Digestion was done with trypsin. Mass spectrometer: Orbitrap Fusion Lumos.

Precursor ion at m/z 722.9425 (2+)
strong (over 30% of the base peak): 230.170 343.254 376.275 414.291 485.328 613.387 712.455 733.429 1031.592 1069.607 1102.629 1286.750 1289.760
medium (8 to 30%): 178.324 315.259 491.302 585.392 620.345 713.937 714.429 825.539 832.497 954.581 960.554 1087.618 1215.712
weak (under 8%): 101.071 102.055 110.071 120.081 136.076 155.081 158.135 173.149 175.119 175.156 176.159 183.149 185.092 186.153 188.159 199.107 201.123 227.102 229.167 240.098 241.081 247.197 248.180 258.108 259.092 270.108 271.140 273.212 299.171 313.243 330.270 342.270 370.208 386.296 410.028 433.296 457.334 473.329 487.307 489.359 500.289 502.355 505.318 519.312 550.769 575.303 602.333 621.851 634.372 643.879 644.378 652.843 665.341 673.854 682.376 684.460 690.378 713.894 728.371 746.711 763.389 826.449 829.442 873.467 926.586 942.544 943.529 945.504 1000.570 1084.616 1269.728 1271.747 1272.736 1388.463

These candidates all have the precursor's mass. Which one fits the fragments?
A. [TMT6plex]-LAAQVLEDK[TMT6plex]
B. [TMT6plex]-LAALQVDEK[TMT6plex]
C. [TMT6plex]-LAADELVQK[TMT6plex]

A, namely [TMT6plex]-LAAQVLEDK[TMT6plex]. The b and y ion matches total 16 for A, 11 for B and 8 for C.

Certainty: 99%
Matched peaks:
376.275: y1
491.302: y2
620.345: y3
733.429: y4
832.497: y5
960.554: y6
1031.592: y7
1102.629: y8
343.254: b1
414.291: b2
485.328: b3
613.387: b4
712.455: b5
825.539: b6
954.581: b7
1069.607: b8
602.333: y3-H2O
942.544: y6-H2O
943.529: y6-NH3
1084.616: y8-H2O
315.259: a1
386.296: a2
457.334: a3
585.392: a4
684.460: a5
926.586: a7
713.937: prec-H2O²⁺
714.429: prec-NH3²⁺
271.140: int. AAQ
299.171: int. AQV
370.208: int. AAQV
101.071: immonium Q
102.055: immonium E
230.170: tag ion